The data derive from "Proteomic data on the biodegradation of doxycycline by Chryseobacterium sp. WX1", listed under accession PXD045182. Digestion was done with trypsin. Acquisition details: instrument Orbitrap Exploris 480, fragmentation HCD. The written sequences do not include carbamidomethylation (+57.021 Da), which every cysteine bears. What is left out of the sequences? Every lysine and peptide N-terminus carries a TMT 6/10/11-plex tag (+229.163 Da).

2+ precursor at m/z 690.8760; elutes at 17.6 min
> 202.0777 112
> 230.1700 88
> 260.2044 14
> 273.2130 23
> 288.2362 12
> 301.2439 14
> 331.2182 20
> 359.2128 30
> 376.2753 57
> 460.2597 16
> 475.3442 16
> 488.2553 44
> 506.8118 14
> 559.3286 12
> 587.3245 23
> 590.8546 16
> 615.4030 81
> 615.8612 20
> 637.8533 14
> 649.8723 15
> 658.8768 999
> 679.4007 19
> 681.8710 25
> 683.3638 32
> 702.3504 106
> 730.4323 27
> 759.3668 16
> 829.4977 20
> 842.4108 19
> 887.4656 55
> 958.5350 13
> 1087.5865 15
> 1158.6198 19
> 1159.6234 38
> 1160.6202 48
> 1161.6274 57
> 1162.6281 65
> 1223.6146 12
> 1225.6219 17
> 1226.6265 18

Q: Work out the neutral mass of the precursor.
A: Multiplying (m/z − 1.00728) by 2 gives a neutral mass of 1379.737 Da.

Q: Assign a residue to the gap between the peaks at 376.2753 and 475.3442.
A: A residue mass of 99.0684, that of valine (V), matches the observed gap of 99.0689.

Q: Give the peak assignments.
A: 376.2753 = y1 +K, 475.3442 = y2 +V, 679.4007 = y4 +GM(ox), 359.2128 = b1 +E, 488.2553 = b2 +E, 587.3245 = b3 +V, 702.3504 = b4 +D, 759.3668 = b5 +G, 615.4030 = y4-CH4SO, 730.4323 = y5-CH4SO, 829.4977 = y6-CH4SO, 958.5350 = y7-CH4SO, 842.4108 = b6-CH4SO, 331.2182 = a1, 460.2597 = a2, 559.3286 = a3, 658.8768 = parent-CH4SO++, 681.8710 = parent-H2O++, 230.1700 = tag ion

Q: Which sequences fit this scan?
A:
1. EEVDGM(ox)VK - 0.99

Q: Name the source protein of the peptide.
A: Glyoxalase/bleomycin resistance/extradiol dioxygenase family protein (EU348_09750, A0A411DMD9, Chryseobacterium indologenes), residues 84 to 91.

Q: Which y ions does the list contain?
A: y1, y2 and y4.